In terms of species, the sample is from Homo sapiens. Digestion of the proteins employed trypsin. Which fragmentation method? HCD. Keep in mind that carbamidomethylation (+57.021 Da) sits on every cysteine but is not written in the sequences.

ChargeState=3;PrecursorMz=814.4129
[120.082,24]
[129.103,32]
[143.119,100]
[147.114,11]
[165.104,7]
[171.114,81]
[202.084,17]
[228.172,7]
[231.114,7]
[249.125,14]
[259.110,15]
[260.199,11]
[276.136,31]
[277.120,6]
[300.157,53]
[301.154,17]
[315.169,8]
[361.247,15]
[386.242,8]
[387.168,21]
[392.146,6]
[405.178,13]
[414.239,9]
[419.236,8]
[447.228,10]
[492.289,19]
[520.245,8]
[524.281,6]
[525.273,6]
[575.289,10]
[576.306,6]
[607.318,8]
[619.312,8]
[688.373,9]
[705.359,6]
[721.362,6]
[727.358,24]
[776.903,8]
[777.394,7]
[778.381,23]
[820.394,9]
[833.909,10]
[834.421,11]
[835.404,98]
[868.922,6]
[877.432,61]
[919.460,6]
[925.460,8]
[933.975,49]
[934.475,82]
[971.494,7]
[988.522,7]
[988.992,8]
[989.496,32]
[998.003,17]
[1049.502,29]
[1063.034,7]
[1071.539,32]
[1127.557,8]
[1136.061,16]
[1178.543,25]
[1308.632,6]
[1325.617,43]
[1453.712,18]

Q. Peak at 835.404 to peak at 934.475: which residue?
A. The interval measures 99.071 and matches valine (V), residue mass 99.068.

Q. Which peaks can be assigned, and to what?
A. y1+ +K 147.114 | y2+ +L 260.199 | y3+ +T 361.247 | y4+ +M 492.289 | y5+ +D 607.318 | y6+ +N 721.362 | y7+ +G 778.381 | y8+ +G 835.404 | y9+ +V 934.475 | y10+ +D 1049.502 | y11+ +E 1178.543 | y12+ +F 1325.617 | y13+ +K 1453.712 | y13++ 727.358 | y15++ +NV 833.909 | y16++ +S 877.432 | y17++ +I 933.975 | y18++ +Q 998.003 | y19++ +F 1071.539 | y20++ +E 1136.061 | b2+ +GL 171.114 | b3+ +E 300.157 | b4+ +F 447.228 | b5+ +Q 575.289 | b6+ +I 688.373 | b9+ +SNV 988.522 | y1-H2O+ 129.103 | y16-NH3++ 868.922 | y17-NH3++ 925.460 | y18-H2O++ 988.992 | y18-NH3++ 989.496 | y19-NH3++ 1063.034 | y20-NH3++ 1127.557 | b9-NH3+ 971.494 | a2+ 143.119 | int(SN) 202.084 | int(VK) 228.172 | int(EF-CO) 249.125 | int(EF-H2O) 259.110 | int(FQ) 276.136 | int(EF) 277.120 | int(SNV) 301.154 | int(ISN) 315.169 | int(EFQ-H2O) 387.168 | int(FED) 392.146 | int(EFQ) 405.178 | int(ISNV) 414.239 | int(KFED) 520.245 | immonium F 120.082

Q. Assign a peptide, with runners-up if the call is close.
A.
1. GLEFQISNVKFEDVGGNDMTLK [99%]

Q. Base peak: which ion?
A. The ion a2+ accounts for m/z 143.119: the first 2 residues (GL), charge 1+, minus CO.

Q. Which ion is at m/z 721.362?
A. m/z: 721.362 | Ion: y6+ | Description: the last 6 residues (NDMTLK), charge 1+